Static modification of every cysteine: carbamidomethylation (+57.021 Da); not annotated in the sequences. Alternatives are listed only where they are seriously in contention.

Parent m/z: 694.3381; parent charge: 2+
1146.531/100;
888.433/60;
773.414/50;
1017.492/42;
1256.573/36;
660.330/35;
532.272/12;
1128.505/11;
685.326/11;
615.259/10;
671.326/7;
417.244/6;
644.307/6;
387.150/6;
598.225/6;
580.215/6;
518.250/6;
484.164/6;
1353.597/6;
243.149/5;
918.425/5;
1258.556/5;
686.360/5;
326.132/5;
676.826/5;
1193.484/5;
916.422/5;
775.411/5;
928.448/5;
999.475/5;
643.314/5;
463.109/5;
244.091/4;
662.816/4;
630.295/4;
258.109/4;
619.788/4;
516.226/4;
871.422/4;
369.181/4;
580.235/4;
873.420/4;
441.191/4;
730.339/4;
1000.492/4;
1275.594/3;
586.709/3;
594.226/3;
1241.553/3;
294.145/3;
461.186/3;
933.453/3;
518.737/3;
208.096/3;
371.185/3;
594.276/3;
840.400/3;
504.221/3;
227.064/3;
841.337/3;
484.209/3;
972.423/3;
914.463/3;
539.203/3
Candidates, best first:
- LQEEDLQDLER: confident, 99%
Mods: none | Calculated monoisotopic mass: 1386.6627 Da | Precursor mass error: -0.7 ppm | Intensity explained: 68% | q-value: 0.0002 | Species: Mus musculus | Observed mass: 1386.662 Da | Stretches of unproven order: L1-Q2, L9-R11
Ions assigned:
* 244.09 = internal-QD
* 258.11 = internal-QE
* 387.15 = internal-QEE
* 417.24 = y3
* 532.27 = y4
* 598.23 = b5-NH3
* 615.26 = b5
* 643.31 = y5-NH3
* 660.33 = y5
* 685.33 = precursor-H2O++
* 773.41 = y6
* 871.42 = y7-NH3
* 888.43 = y7
* 999.48 = y8-H2O
* 1017.49 = y8
* 1128.51 = y9-H2O
* 1146.53 = y9
* 1256.57 = y10-H2O

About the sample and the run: Material from Mus musculus was analysed. Sample details: material: sperm from caudal epididymis; time: 8 weeks old; multiplexed genotypes: Tmem232 knockout and wild type. Proteins were proteolysed with trypsin. Instrument | timsTOF Pro. Fragment m/z values are singly charged equivalents where a charge could be assigned, and as recorded otherwise.